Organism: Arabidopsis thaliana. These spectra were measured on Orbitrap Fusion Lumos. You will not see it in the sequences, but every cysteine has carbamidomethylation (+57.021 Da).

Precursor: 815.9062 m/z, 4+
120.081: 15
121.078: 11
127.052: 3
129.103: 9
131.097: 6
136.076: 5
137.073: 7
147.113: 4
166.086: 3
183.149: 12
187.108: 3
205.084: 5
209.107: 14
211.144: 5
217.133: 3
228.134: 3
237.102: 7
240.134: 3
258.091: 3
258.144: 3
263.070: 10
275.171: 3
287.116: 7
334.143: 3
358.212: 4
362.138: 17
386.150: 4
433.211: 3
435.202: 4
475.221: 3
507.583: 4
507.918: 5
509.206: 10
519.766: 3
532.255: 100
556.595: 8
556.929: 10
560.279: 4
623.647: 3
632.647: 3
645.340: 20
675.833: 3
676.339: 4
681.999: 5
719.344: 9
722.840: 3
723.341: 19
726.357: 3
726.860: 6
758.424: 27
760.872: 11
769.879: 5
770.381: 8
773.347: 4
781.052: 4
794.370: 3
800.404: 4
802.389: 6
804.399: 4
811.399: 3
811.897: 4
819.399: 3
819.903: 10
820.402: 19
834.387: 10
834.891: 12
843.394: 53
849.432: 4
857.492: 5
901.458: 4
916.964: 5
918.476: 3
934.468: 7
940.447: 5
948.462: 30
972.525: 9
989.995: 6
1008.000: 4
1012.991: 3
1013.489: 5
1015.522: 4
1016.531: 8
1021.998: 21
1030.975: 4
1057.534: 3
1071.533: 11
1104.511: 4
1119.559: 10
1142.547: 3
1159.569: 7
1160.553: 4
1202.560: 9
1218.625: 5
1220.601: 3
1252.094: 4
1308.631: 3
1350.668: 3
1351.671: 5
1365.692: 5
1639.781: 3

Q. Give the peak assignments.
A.
* 147.113 = y1+ +K
* 275.171 = y2+ +Q
* 435.202 = y3+ +C
* 532.255 = y4+ +P
* 645.340 = y5+ +I
* 758.424 = y6+ +I
* 857.492 = y7+ +V
* 972.525 = y8+ +D
* 1119.559 = y9+ +M(ox)
* 560.279 = y9++
* 1218.625 = y10+ +V
* 1365.692 = y11+ +F
* 820.402 = y21+++
* 802.389 = b7+
* 901.458 = b8+ +V
* 519.766 = b9++ +H
* 726.357 = b13++
* 769.879 = b14++ +S
* 843.394 = b15++ +M(ox)
* 948.462 = b17++ +PL
* 632.647 = b17+++
* 1021.998 = b18++ +F
* 1071.533 = b19++ +V
* 1202.560 = b21++ +M(ox)D
* 1252.094 = b22++ +V
* 1308.631 = b23++ +I
* 129.103 = y1-H2O+
* 258.144 = y2-NH3+
* 760.872 = b14-H2O++
* 834.387 = b15-H2O++
* 834.891 = b15-NH3++
* 1012.991 = b18-H2O++
* 1013.489 = b18-NH3++
* 811.399 = parent-H2O++++
* 183.149 = int(PL-CO)
* 211.144 = int(PL)
* 258.091 = int(PC)
* 263.070 = int(M(ox)D)
* 358.212 = int(PLF)
* 362.138 = int(VM(ox)D)
* 386.150 = int(PCQ)
* 475.221 = int(M(ox)DVI)
* 509.206 = int(FVM(ox)D)
* 719.344 = int(PLFVM(ox)D)
* 120.081 = F immonium
* 770.381 = b14++ isotope

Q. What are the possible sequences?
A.
1. KSEQDTLVHLGNESM(ox)PLFVM(ox)DVIIPCQK	confident

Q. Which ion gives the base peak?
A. What appears at m/z 532.255 is y4+, namely the last 4 residues (PCQK), charge 1+.

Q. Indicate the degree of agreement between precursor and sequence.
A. That is an error of +0.9 ppm, since the calculated m/z is 815.9055.

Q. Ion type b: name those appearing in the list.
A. b7, b8, b9, b13, b14, b15, b17, b18, b19, b21, b22 and b23.

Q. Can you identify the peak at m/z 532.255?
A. Ion: y4+. m/z: 532.255. Corresponds to the last 4 residues (PCQK), charge 1+.